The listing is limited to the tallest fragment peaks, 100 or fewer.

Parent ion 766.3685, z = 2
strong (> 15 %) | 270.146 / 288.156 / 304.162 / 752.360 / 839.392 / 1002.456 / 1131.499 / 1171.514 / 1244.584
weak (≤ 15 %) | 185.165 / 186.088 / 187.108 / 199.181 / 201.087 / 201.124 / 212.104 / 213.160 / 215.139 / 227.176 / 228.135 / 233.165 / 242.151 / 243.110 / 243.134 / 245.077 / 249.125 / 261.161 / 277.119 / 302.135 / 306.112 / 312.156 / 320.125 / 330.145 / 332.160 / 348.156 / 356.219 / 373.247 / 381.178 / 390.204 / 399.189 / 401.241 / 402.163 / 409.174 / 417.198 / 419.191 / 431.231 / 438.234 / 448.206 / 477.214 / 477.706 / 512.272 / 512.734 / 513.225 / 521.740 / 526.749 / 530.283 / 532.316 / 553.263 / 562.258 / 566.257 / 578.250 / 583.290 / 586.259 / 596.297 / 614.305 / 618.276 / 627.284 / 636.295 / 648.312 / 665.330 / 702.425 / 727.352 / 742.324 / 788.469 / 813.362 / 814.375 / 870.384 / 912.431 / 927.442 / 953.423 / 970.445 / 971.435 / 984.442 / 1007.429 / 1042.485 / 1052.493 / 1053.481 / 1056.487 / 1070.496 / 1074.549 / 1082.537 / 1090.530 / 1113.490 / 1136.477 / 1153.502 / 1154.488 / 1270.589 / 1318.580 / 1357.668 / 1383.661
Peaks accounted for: y2 304.162; y3 419.191; y4 566.257; y5 665.330; y6 752.360; y7 839.392; y8 1002.456; y9 1131.499; y10 1244.584; y11 1357.668; b3 288.156; b4 401.241; b5 530.283; y3-NH3 402.163; y8-H2O 984.442; y9-H2O 1113.490; b3-H2O 270.146; b5-H2O 512.272; a4 373.247; int(SV) 187.108; int(II-CO) 199.181; int(SI) 201.124; int(IE-CO) 215.139; int(II) 227.176; int(IE) 243.134; int(DE) 245.077; int(IIE) 356.219
Proposed peptide: SSIIEYSSVFDER - 99%
Calculated monoisotopic mass: 1530.7202 Da
Matched intensity: 66%
Bond coverage: 10 of 12
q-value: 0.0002
Protein match: Replication factor C subunit 5 (RFC5, P38251)
Measured neutral mass: 1530.722 Da
Residues whose order the peaks leave open: E12-R13

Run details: The material is from Saccharomyces cerevisiae. Recorded for this sample: material: affinity pull-down eluate. The proteins had been digested by trypsin. The spectra were recorded on Orbitrap Fusion Lumos. Charge deconvolution was applied to those fragments whose charge was readable.